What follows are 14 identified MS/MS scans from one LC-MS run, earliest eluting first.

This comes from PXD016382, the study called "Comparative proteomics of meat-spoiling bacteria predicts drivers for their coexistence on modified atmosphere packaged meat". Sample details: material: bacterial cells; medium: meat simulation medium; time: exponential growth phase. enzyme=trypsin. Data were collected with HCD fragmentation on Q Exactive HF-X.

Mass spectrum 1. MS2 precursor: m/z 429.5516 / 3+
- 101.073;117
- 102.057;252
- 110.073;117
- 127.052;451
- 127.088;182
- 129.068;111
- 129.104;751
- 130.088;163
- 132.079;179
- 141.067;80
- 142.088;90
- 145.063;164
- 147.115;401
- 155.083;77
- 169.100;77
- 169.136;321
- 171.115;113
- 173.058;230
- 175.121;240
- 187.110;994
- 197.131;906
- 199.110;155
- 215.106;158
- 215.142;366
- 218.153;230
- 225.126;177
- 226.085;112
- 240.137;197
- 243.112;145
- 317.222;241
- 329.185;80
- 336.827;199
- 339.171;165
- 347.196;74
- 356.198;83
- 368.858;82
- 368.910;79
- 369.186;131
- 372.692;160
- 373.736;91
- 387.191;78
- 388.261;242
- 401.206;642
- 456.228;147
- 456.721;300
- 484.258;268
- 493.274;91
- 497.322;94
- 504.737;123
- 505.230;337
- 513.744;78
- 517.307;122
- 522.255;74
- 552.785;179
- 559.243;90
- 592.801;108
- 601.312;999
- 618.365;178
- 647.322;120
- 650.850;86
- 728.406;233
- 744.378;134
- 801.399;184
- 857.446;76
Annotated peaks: imm. E = 102.06, y1-H2O = 129.10, y1-NH3 = 130.09, a2 = 145.06, y1 = 147.12, b2 = 173.06, y3 = 317.22, y9^3 = 329.19, y4 = 388.26, y9^2 = 493.27, y5 = 517.31, b5 = 559.24, y7 = 728.41, y8 = 857.45
Likeliest peptide: GDEKEPNEAGLK (99%)
Calculated monoisotopic mass: 1285.6150 Da
Precursor mass error: +13.9 ppm
Cleavages seen: 8 of 11
Precursor neutral mass: 1285.633 Da
Apparently also in the isolation window: ELNQGPYHEAK (3+), giving y2 = 218.15, y3 = 347.20, y4 = 484.26, y5 = 647.32, y6 = 744.38, y7 = 801.40

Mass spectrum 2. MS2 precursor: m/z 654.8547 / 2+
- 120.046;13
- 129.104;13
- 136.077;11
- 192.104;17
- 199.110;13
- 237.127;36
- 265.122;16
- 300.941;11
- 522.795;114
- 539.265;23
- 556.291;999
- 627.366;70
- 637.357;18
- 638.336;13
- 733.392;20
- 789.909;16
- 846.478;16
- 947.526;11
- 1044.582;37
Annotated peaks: y1-H2O = 129.10, imm. Y = 136.08, a2 = 237.13, b2 = 265.12, y9^2 = 522.80, y6 = 733.39, y7 = 846.48, y8 = 947.53, y9 = 1044.58
Likeliest peptide: YTPTLTENNKK (90%)
Calculated monoisotopic mass: 1307.6721 Da
Precursor mass error: +17.3 ppm
Cleavages seen: 4 of 10
Precursor neutral mass: 1307.695 Da

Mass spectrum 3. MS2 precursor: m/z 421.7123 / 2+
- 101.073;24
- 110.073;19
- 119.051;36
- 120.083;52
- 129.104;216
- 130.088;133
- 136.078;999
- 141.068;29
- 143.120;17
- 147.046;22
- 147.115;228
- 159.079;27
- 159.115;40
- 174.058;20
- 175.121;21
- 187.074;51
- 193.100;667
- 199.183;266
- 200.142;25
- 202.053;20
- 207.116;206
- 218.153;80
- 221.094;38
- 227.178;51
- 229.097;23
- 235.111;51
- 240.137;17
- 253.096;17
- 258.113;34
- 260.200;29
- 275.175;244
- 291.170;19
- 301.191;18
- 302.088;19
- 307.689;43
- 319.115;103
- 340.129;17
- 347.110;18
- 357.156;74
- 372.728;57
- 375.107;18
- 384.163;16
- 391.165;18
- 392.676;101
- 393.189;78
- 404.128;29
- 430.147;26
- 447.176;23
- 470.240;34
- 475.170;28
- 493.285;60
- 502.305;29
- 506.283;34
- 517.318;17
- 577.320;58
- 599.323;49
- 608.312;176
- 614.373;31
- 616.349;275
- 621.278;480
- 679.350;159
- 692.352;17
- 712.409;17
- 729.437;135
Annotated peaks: imm. F = 120.08, y1-H2O = 129.10, y1-NH3 = 130.09, imm. Y = 136.08, y1 = 147.12, y2-H2O = 200.14, a2 = 207.12, y2 = 218.15, b2 = 235.11, int. ADA = 258.11, y3 = 275.18, int. DAFG = 391.17, y5 = 493.29, y6 = 608.31, y7 = 679.35
Likeliest peptide: YADAFGAK (99%)
Calculated monoisotopic mass: 841.3970 Da
Precursor mass error: +15.4 ppm
Cleavages seen: 6 of 7
Precursor neutral mass: 841.410 Da

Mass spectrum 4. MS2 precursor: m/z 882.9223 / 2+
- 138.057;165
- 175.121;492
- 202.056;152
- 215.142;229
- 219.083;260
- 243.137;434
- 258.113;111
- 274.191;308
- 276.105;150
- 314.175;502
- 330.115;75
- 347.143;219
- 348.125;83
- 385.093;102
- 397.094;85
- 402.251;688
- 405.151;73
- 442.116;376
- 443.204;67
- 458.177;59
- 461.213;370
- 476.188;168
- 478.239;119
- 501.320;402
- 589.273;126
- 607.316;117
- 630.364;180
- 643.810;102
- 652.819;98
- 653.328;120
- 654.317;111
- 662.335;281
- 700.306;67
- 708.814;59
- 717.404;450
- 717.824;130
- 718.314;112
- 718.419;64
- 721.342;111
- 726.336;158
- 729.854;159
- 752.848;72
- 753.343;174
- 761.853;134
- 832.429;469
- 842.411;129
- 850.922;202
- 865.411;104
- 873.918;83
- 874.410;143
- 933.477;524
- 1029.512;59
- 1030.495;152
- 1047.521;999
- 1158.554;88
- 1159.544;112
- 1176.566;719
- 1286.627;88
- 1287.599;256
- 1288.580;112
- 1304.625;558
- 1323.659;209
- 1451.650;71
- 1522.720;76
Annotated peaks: y1 = 175.12, a2 = 215.14, int. AM[+15.9949] = 219.08, b2 = 243.14, int. QE = 258.11, y2 = 274.19, int. M[+15.9949]Q = 276.11, b3 = 314.18, int. EAM[+15.9949]-H2O = 330.12, int. AM[+15.9949]Q = 347.14, int. EAM[+15.9949] = 348.13, y3 = 402.25, int. M[+15.9949]QE = 405.15, b4-H2O = 443.20, b4 = 461.21, int. EAM[+15.9949]Q = 476.19, y4 = 501.32, b5 = 589.27, y5 = 630.36, y11-H2O^2 = 643.81, y11^2 = 652.82, b6-CH4SO = 654.32, b6-H2O = 700.31, y6 = 717.40, y12-NH3^2 = 717.82, b6 = 718.31, y12^2 = 726.34, y13-CH4SO^2 = 729.85, y13-H2O^2 = 752.85, y13-NH3^2 = 753.34, y13^2 = 761.85, y7 = 832.43, precursor-CH4SO^2 = 850.92, precursor-H2O^2 = 873.92, precursor-NH3^2 = 874.41, y8 = 933.48, y9-H2O = 1029.51, y9-NH3 = 1030.50, y9 = 1047.52, y10-H2O = 1158.55, y10-NH3 = 1159.54, y10 = 1176.57, y11-NH3 = 1287.60, y11 = 1304.63, y12 = 1451.65
Likeliest peptide: LEAM[+15.9949]QENTDSEVQVR (99%)
Calculated monoisotopic mass: 1763.7996 Da
Precursor mass error: +17.2 ppm
Cleavages seen: 13 of 14
Precursor neutral mass: 1763.830 Da

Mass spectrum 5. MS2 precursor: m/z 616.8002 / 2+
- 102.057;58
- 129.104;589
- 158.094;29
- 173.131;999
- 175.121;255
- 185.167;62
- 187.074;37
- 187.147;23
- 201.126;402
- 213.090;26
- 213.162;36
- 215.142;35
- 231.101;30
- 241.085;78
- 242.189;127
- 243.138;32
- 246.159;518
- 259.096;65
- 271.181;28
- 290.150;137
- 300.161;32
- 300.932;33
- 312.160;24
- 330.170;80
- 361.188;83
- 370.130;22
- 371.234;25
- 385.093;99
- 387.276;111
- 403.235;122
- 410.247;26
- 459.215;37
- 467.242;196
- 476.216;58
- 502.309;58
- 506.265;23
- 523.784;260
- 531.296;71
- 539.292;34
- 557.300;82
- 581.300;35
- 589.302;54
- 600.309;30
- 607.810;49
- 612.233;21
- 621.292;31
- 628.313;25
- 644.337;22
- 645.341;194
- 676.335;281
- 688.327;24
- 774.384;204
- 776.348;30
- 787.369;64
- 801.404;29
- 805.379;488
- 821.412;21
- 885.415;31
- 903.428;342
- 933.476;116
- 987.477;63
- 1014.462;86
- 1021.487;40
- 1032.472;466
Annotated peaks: imm. E = 102.06, y1-NH3 = 158.09, a2 = 173.13, y1 = 175.12, b2 = 201.13, int. LE-CO = 215.14, int. EE-CO = 231.10, int. EE-H2O = 241.09, int. LE = 243.14, int. EE = 259.10, y2 = 290.15, b3-H2O = 312.16, b3 = 330.17, y3 = 403.24, b4 = 459.22, y4 = 531.30, y5-NH3 = 628.31, y5 = 645.34, y6 = 774.38, y7-H2O = 885.42, y7 = 903.43, y8-H2O = 1014.46, y8 = 1032.47
Likeliest peptide: SLEEENQLDR (99%)
Calculated monoisotopic mass: 1231.5681 Da
Precursor mass error: +14.4 ppm
Cleavages seen: 8 of 9
Precursor neutral mass: 1231.586 Da
Apparently also in the isolation window: ADLKESIDDAR (2+), giving b2 = 187.07, y2 = 246.16, b3 = 300.16, y3 = 361.19, y4 = 476.22, b5 = 557.30, y5 = 589.30, b6 = 644.34, y6 = 676.34, y7 = 805.38, y8 = 933.48, b9 = 987.48

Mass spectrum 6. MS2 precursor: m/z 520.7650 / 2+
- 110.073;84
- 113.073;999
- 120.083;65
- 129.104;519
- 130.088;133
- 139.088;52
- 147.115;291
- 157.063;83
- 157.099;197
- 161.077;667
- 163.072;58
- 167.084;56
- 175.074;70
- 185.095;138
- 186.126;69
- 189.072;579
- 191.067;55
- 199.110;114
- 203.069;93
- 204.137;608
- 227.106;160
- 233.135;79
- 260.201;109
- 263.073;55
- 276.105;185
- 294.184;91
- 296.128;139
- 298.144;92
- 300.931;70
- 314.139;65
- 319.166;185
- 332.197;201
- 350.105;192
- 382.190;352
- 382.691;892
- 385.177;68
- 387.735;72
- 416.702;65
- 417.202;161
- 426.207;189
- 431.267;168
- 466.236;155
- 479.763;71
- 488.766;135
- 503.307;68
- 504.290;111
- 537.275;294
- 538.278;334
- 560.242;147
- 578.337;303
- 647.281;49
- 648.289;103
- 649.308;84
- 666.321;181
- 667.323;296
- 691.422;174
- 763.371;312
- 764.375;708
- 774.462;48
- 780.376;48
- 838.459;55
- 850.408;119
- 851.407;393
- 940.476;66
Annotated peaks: imm. F = 120.08, y1-H2O = 129.10, y1-NH3 = 130.09, y1 = 147.12, a2 = 175.07, b2 = 203.07, y3 = 332.20, b3 = 350.11, y4 = 431.27, precursor-CH4SO^2 = 488.77, y5 = 578.34, y6 = 691.42, y7-CH4SO = 774.46, y7 = 838.46
Likeliest peptide: SDM[+15.9949]IFVGQK (90%)
Calculated monoisotopic mass: 1039.5008 Da
Precursor mass error: +14.0 ppm
Cleavages seen: 6 of 8
Precursor neutral mass: 1039.515 Da
Apparently also in the isolation window: GMSPEAFDGK (2+), giving b2 = 189.07, y2 = 204.14, b3 = 276.11, y3 = 319.17, y4 = 466.24, y5 = 537.28, y6 = 666.32, y7 = 763.37, y8 = 850.41

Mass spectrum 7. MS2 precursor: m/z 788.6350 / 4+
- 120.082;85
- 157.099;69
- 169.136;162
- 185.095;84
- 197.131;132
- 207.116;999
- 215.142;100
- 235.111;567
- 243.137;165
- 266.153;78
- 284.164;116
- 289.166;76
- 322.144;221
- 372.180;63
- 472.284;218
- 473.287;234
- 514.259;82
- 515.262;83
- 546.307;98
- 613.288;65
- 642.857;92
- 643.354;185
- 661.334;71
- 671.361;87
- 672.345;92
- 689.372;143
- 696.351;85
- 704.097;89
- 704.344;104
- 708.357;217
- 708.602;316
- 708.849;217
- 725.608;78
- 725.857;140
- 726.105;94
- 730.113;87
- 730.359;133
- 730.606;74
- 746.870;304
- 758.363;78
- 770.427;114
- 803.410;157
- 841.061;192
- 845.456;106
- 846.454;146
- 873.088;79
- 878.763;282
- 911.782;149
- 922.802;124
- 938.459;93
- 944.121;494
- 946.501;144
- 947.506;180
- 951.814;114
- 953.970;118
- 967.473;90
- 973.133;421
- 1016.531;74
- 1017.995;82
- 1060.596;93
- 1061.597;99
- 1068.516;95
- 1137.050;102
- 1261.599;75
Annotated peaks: imm. F = 120.08, int. SP-CO = 157.10, int. PV-CO = 169.14, int. SP = 185.10, int. PV = 197.13, a2 = 207.12, int. IT = 215.14, b2 = 235.11, int. EI = 243.14, int. SPV-H2O = 266.15, int. SPV = 284.16, y2 = 289.17, b3 = 322.14, y4 = 546.31, y5 = 661.33, y11^2 = 696.35, y25^4 = 730.11, y25^4 iso1 = 730.36, y25^4 iso2 = 730.61, y12^2 = 746.87, y19^3 = 758.36, y13^2 = 803.41, y21^3 = 841.06, y22^3 = 878.76, y23^3 = 911.78, y24^3 = 944.12, y25^3 = 973.13, y17^2 = 1018.00, y18^2 = 1068.52, y19^2 = 1137.05
Likeliest peptide: SFSPVITM[+15.9949]HTEGNEITFTRPNDDKENR (90%)
Calculated monoisotopic mass: 3150.4676 Da
Precursor mass error: +13.7 ppm
Cleavages seen: 14 of 26
Precursor neutral mass: 3150.511 Da

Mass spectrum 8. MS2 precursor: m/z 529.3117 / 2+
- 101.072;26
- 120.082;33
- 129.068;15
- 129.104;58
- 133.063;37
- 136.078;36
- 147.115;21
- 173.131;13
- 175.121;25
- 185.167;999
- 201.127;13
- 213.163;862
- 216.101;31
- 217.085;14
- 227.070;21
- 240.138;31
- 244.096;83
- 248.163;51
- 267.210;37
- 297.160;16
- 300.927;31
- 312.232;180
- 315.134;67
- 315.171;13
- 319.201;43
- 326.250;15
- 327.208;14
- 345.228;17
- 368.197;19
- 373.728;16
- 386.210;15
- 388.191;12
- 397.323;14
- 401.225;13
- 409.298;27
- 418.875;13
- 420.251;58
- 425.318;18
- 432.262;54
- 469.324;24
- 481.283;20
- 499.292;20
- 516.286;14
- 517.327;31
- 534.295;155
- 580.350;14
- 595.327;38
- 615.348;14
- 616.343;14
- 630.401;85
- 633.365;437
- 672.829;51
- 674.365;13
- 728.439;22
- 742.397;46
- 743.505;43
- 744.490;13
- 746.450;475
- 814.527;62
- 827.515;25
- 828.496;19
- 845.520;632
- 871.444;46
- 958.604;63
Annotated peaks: imm. Q = 101.07, y1 = 175.12, a2 = 216.10, b2-NH3 = 227.07, b2 = 244.10, b3 = 315.13, y3 = 345.23, y6 = 630.40, y8 = 814.53
Likeliest peptide: DQAIITAGIR (90%)
Calculated monoisotopic mass: 1056.5928 Da
Precursor mass error: +15.2 ppm
Cleavages seen: 5 of 9
Precursor neutral mass: 1056.609 Da
Apparently also in the isolation window: VLVIVNTATK (2+), giving y1 = 147.12, b2 = 213.16, y2 = 248.16, b3 = 312.23, y3 = 319.20, y4 = 420.25, b4 = 425.32, y5 = 534.30, y6 = 633.37, y7 = 746.45, y8 = 845.52, y9 = 958.60

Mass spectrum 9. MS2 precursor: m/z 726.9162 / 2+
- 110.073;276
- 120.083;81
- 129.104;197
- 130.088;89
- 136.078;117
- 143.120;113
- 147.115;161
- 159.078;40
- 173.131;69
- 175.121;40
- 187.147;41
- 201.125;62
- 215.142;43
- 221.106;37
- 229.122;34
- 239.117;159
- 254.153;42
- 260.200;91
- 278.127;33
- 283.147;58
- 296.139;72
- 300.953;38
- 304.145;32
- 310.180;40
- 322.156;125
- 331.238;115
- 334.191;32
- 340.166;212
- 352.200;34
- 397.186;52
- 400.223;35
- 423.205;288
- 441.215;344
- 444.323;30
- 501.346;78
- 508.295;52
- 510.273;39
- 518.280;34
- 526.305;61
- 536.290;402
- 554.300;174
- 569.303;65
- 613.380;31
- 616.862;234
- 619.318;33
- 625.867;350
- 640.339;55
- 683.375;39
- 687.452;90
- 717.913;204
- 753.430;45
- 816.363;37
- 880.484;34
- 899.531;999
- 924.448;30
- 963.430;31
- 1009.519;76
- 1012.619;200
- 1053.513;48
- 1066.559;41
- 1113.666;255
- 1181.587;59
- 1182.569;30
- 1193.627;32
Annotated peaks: imm. H = 110.07, y1-H2O = 129.10, y1-NH3 = 130.09, y1 = 147.12, int. TI-CO = 187.15, int. TI = 215.14, int. TH-H2O = 221.11, int. TH = 239.12, y2 = 260.20, b3-H2O = 322.16, y3 = 331.24, int. HTI-H2O = 334.19, b3 = 340.17, int. HTI = 352.20, b4-H2O = 423.21, b4 = 441.22, y4 = 444.32, y5 = 501.35, a5 = 526.31, b5-H2O = 536.29, b5 = 554.30, int. PDSVGI = 569.30, y12-H2O^2 = 616.86, y12^2 = 625.87, y7 = 687.45, precursor-H2O^2 = 717.91, y9 = 899.53, y10 = 1012.62, y11 = 1113.67, b12 = 1193.63
Likeliest peptide: TTHTIPDSVGIALK (99%)
Calculated monoisotopic mass: 1451.7984 Da
Precursor mass error: +13.4 ppm
Cleavages seen: 10 of 13
Precursor neutral mass: 1451.818 Da

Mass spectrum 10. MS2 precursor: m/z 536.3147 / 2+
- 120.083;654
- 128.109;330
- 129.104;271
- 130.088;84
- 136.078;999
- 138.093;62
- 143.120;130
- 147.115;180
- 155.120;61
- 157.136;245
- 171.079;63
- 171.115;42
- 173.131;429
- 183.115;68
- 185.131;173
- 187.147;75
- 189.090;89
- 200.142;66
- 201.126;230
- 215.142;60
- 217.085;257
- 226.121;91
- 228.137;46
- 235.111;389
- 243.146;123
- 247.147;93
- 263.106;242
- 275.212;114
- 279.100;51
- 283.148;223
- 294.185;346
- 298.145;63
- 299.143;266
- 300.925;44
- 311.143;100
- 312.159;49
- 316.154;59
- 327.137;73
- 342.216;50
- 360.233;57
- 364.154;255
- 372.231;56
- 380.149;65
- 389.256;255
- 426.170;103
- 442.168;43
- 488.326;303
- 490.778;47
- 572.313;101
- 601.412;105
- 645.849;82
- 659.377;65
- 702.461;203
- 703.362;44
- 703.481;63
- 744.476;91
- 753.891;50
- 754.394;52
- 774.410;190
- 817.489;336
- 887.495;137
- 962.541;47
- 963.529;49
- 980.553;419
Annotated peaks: y1-H2O = 129.10, y1-NH3 = 130.09, y1 = 147.12, a2 = 157.14, b2 = 185.13, y6 = 659.38, y7 = 774.41, y8 = 887.50
Likeliest peptide: ALIDAIQAEK (90%)
Calculated monoisotopic mass: 1070.5972 Da
Precursor mass error: +16.5 ppm
Cleavages seen: 4 of 9
Precursor neutral mass: 1070.615 Da

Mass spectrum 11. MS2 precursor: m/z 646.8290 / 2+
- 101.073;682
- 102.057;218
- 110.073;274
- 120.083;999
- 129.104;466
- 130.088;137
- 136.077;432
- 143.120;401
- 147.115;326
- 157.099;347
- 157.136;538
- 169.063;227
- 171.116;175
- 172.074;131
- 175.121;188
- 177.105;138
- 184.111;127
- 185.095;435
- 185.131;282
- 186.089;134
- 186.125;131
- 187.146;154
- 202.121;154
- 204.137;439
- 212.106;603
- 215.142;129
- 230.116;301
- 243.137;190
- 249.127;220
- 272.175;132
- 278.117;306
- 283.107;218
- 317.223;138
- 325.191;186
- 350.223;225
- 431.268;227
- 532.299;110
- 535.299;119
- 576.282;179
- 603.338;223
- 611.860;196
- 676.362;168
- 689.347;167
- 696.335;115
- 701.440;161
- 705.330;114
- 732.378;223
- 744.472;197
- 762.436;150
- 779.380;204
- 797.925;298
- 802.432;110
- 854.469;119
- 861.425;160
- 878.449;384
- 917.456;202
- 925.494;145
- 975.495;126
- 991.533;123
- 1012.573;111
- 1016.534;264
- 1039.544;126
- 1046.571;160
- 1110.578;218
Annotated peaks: imm. E = 102.06, imm. F = 120.08, a2 = 143.12, b2 = 171.12, y1 = 175.12, y2 = 272.18, y4 = 532.30, y5 = 603.34, y6 = 732.38, y7 = 861.43
Likeliest peptide: LGFNEEAIM[+15.9949]PR (99%)
Calculated monoisotopic mass: 1291.6231 Da
Precursor mass error: +15.7 ppm
Cleavages seen: 7 of 10
Precursor neutral mass: 1291.643 Da

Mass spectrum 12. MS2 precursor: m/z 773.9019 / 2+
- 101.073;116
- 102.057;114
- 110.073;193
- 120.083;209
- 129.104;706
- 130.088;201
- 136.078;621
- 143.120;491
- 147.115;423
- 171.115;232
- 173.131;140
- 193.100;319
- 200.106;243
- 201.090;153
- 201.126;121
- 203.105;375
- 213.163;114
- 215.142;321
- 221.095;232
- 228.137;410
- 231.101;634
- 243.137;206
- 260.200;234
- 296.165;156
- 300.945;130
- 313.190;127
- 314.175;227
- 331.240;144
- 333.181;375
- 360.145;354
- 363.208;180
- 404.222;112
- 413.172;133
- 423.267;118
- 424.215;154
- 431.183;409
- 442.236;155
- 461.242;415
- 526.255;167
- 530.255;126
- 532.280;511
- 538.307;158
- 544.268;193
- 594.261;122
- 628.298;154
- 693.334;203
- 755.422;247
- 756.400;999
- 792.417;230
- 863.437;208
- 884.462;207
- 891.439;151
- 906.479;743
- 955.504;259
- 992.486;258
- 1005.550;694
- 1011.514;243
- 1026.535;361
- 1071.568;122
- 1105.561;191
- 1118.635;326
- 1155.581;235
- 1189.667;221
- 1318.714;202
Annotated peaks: imm. Q = 101.07, a1 = 102.06, y1-H2O = 129.10, y1-NH3 = 130.09, y1 = 147.12, a2 = 215.14, b2 = 243.14, b3-H2O = 296.17, int. IAQ = 313.19, b3 = 314.18, y3 = 333.18, b4 = 442.24, y5 = 594.26, y6 = 693.33, y8 = 863.44, y9 = 992.49, y10 = 1105.56
Likeliest peptide: EIAQLEAVVM[+15.9949]NEGK (98%)
Calculated monoisotopic mass: 1545.7709 Da
Precursor mass error: +11.9 ppm
Cleavages seen: 9 of 13
Precursor neutral mass: 1545.789 Da

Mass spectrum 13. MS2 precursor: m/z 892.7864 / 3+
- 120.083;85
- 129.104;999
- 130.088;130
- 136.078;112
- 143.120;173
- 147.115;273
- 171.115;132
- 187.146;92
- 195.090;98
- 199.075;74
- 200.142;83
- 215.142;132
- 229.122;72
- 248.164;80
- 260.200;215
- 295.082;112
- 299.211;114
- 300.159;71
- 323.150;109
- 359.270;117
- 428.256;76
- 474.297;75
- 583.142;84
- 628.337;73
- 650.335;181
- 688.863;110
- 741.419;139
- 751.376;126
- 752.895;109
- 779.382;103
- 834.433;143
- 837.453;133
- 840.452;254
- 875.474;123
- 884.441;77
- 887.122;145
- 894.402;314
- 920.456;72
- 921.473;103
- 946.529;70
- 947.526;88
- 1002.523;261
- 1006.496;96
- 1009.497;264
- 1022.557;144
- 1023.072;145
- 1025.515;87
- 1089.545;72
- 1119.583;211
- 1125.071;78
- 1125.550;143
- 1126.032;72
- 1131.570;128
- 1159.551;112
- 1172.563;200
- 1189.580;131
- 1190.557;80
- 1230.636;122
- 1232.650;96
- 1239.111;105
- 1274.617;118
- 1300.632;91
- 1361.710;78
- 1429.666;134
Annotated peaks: imm. F = 120.08, y1-H2O = 129.10, y1-NH3 = 130.09, imm. Y = 136.08, y1 = 147.12, b2 = 200.14, y2 = 260.20, b3 = 299.21, int. AVE = 300.16, y3 = 359.27, b4 = 428.26, y4 = 474.30, b6 = 628.34, b12^2 = 688.86, b13^2 = 752.90, y13^2 = 779.38, b14^2 = 834.43, y7 = 837.45, b16^2 = 920.46, b9 = 1006.50, y9 = 1009.50, b10 = 1119.58, b20^2 = 1159.55, y10 = 1172.56, y20^2 = 1189.58, y21^2 = 1239.11, y22^2 = 1274.62, y11 = 1300.63, y12 = 1429.67
Likeliest peptide: KAVEAEYNTLKEQYGDSFEDVLK (99%)
Calculated monoisotopic mass: 2675.2966 Da
Precursor mass error: +15.2 ppm
Cleavages seen: 16 of 22
Precursor neutral mass: 2675.337 Da

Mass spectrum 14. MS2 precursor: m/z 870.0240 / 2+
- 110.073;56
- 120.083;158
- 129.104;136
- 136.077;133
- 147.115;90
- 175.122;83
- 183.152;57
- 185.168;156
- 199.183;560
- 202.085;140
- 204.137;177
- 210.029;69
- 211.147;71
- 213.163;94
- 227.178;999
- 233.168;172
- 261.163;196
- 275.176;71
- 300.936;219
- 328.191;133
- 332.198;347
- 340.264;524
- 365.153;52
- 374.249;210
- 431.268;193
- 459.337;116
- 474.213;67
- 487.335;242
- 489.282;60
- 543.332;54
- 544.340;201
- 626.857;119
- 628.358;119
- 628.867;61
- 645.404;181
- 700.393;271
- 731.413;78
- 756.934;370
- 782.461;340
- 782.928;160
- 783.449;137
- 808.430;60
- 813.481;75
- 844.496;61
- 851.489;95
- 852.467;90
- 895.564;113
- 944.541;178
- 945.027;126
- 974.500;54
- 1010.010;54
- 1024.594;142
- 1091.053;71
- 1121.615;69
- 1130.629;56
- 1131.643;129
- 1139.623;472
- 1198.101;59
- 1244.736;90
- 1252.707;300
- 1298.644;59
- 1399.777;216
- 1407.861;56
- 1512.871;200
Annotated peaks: imm. H = 110.07, imm. F = 120.08, y1-H2O = 129.10, y1 = 147.12, int. IV-CO = 185.17, a2 = 199.18, y2 = 204.14, int. IV = 213.16, b2 = 227.18, int. LF-CO = 233.17, int. LF = 261.16, y3 = 275.18, y4 = 332.20, b3 = 340.26, int. ILF = 374.25, y5 = 431.27, a4 = 459.34, b4 = 487.34, y12^2 = 626.86, y7 = 645.40, y13^2 = 700.39, y14^2 = 756.93, y8 = 782.46, y15^2 = 813.48, b7 = 844.50, y10 = 1024.59, y11-H2O = 1121.62, y11 = 1139.62, y12 = 1252.71, y13 = 1399.78, y14 = 1512.87
Likeliest peptide: IILFIDEIHTIVGAGK (99%)
Calculated monoisotopic mass: 1738.0029 Da
Precursor mass error: +17.6 ppm
Cleavages seen: 14 of 15
Precursor neutral mass: 1738.033 Da